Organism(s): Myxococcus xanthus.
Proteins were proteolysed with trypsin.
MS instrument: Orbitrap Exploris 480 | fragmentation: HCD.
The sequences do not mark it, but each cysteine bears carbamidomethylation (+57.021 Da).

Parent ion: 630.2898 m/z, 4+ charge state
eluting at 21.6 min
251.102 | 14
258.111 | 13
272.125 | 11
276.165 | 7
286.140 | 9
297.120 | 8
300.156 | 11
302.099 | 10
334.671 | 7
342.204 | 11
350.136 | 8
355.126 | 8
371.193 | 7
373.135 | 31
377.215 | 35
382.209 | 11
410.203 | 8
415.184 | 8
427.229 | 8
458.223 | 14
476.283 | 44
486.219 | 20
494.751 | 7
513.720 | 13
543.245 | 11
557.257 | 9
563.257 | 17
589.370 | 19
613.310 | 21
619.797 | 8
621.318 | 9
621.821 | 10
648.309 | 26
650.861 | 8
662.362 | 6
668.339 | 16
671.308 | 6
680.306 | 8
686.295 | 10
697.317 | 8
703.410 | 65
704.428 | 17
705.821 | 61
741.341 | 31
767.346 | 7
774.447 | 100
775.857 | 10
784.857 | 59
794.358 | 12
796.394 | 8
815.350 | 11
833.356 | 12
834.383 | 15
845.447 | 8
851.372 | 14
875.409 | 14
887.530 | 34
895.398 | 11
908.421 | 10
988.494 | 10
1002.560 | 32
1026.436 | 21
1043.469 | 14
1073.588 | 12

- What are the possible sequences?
  LAGGCSASFVSAN[Deamidated]GLVMTNHHCAR, probability 99%

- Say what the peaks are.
  y12^2	705.821
y14^2	784.857
y13^2	741.341
y11^2	648.309
y8	1026.436
y9^2	563.257
y15^2	834.383
b9	851.372
y8^2	513.720
b9-H2O	833.356
y4	543.245
y7	895.398
y4^2	272.125
y14-H2O^2	775.857
b8-H2O	686.295
int N[Deamidated]GL	286.140
y12-NH3^2	697.317
y5	680.306
y10^2	619.797

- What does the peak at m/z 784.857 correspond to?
  m/z 784.857 is labelled y14^2, which refers to the last 14 residues (SANGLVMTNHHCAR), charge 2+.